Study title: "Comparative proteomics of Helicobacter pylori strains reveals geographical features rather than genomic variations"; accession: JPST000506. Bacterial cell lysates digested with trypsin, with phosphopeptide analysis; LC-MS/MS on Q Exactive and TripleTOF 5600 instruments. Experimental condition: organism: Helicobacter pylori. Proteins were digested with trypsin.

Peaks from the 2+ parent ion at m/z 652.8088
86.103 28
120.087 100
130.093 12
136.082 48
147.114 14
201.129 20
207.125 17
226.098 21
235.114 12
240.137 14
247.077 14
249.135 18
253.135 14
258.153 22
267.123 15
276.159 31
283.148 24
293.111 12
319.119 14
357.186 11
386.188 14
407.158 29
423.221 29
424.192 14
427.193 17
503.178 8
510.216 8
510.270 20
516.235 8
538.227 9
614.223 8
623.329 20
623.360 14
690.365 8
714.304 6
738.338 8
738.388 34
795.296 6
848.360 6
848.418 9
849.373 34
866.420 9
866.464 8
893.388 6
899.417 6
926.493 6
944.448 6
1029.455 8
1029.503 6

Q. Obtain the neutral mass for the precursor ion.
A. 1303.603 Da, which is the difference m/z − 1.00728 multiplied by 2.

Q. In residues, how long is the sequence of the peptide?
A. The peptide has 11 residues.

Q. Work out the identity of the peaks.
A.
y1: 147.114
y2: 276.159
y3: 423.221
y4: 510.270
y5: 623.329
y6: 738.388
y7: 866.420
y8: 1029.503
b9: 1029.455
y2-H2O: 258.153
y7-H2O: 848.418
y7-NH3: 849.373
int YQD: 407.158

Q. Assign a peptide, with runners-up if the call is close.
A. AGFYQDLSFEK 0.99

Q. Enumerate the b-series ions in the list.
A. b9.